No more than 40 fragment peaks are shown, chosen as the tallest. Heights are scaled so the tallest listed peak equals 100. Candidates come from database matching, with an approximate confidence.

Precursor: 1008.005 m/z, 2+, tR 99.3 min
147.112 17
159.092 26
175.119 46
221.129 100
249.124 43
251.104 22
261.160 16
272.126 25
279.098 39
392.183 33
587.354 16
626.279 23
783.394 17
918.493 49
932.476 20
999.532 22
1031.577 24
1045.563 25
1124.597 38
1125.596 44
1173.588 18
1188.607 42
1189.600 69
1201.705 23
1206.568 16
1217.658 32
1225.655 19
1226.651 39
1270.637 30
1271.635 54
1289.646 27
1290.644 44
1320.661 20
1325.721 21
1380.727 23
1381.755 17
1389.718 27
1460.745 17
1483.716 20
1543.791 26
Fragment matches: 147.112 -> y1, 261.160 -> y2, 272.126 -> b3, 587.354 -> y5, 1173.588 -> y11, 1320.661 -> y12, 1483.716 -> y13
Candidate sequences: {"DGVFLYFEDN[Deamidated]AGVIVNNK": "55%", "DYIYAVTPLLEDALM[Oxidation]DR at M+1": "15%", "something unlisted": "30%"}
Another sequence also explains some of the peaks.
Measured neutral mass: 2013.995 Da

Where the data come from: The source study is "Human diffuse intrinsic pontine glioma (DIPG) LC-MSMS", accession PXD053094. The specimen is from Homo sapiens. Recorded for this sample: material: anti-Flag immunoprecipitate from whole-cell lysate; extract: Flag affinity pull-down, SDS-PAGE gel bands. The proteins had been digested by trypsin. Acquisition details: instrument Q Exactive HF, fragmentation HCD.